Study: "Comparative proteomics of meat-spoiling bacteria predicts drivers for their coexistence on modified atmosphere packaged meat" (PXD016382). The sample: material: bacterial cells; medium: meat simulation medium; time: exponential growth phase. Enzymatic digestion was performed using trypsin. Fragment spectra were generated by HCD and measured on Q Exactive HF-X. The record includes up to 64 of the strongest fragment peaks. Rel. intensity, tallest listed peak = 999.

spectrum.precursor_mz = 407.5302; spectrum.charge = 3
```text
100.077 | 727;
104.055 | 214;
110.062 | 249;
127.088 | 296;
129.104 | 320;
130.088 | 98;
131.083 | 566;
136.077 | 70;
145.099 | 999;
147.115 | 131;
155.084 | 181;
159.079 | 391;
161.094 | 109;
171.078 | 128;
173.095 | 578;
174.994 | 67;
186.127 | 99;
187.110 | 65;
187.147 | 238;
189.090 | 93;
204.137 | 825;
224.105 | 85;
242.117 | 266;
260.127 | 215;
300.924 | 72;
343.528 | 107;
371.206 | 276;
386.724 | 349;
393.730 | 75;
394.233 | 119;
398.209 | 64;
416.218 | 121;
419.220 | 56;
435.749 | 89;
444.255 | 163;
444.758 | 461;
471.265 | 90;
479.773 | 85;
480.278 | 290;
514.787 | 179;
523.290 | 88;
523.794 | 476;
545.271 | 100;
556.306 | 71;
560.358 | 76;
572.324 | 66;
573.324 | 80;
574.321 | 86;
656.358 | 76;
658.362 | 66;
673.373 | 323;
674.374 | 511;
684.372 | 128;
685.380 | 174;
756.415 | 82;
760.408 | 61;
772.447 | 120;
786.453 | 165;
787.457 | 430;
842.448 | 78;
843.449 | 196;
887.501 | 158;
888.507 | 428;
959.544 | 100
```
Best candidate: MSDDPDSAVRK - fairly confident, 90%
Modifications: none
Molecular formula: C48H81N15O20S
Theoretical neutral mass: 1219.5503 Da
Explained intensity: 8%
Neutral mass: 1219.569 Da
Annotated peaks: 147.12 y1 | 560.36 y5 | 386.72 y7^2+ | 545.27 y10^2+ | 130.09 y1-NH3 | 658.36 y6-NH3 | 104.06 M immonium